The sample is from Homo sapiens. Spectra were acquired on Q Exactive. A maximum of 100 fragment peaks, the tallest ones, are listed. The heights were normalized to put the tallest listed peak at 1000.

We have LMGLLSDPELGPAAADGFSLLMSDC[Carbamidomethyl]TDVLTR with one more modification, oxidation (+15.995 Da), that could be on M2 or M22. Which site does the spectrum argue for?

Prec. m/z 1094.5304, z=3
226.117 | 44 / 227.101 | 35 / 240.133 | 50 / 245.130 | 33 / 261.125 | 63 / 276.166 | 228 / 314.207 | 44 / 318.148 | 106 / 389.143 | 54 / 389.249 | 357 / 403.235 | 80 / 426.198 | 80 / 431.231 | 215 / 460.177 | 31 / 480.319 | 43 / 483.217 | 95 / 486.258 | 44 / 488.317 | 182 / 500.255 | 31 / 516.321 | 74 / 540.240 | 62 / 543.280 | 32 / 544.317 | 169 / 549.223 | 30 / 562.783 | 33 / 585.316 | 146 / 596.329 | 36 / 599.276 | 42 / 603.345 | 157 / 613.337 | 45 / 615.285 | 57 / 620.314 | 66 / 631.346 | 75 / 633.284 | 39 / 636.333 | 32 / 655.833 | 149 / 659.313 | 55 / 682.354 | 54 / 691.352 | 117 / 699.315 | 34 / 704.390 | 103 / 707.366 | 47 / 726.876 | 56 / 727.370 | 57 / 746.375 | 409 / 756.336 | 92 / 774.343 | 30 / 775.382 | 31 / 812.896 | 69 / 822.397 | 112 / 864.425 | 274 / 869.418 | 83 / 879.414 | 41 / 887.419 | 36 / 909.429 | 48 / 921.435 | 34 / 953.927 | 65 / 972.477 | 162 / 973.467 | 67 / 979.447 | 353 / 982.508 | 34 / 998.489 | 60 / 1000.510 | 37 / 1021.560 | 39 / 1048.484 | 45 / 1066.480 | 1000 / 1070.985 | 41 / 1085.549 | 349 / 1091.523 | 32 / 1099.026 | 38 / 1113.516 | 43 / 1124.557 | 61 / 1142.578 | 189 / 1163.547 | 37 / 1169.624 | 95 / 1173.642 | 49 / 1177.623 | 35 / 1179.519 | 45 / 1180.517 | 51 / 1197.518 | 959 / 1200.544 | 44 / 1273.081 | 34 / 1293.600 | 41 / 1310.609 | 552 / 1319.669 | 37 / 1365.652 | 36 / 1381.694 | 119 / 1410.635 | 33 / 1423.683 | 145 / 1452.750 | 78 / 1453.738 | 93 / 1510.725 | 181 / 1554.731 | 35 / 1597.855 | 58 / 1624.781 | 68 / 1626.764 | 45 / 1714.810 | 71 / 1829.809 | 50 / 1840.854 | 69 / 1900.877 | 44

Assigned site M2: LM[Oxidation]GLLSDPELGPAAADGFSLLMSDC[Carbamidomethyl]TDVLTR. What is seen for b7 at 746.375, y10 at 1197.518 and y11 at 1310.609 fits M2 and does not fit M22.

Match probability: 0.99
Assigned peaks: [(226.117, "internal GPA"), (227.101, "internal PE"), (240.133, "internal PAA"), (245.130, "internal LM"), (261.125, "b2"), (276.166, "y2"), (314.207, "internal LLS"), (318.148, "b3"), (389.249, "y3"), (403.235, "a4"), (426.198, "internal PAAAD"), (431.231, "b4"), (480.319, "b5-CH4SO"), (483.217, "internal PAAADG"), (488.317, "y4"), (516.321, "a5"), (544.317, "b5"), (603.345, "y5"), (613.337, "b6-H2O"), (631.346, "b6"), (704.390, "y6"), (746.375, "b7"), (864.425, "y7"), (972.477, "b9"), (973.467, "b9 isotope"), (979.447, "y8"), (1021.560, "b10-CH4SO"), (1048.484, "y9-H2O"), (1066.480, "y9"), (1085.549, "b10"), (1099.026, "y21++"), (1124.557, "b11-H2O"), (1142.578, "b11"), (1179.519, "y10-H2O"), (1180.517, "y10-H2O isotope"), (1197.518, "y10"), (1293.600, "y11-NH3"), (1310.609, "y11"), (1381.694, "b14"), (1423.683, "y12"), (1452.750, "b15"), (1453.738, "b15 isotope"), (1510.725, "y13"), (1624.781, "b17"), (1714.810, "y15"), (1829.809, "y16"), (1840.854, "b19-H2O"), (1900.877, "y17")]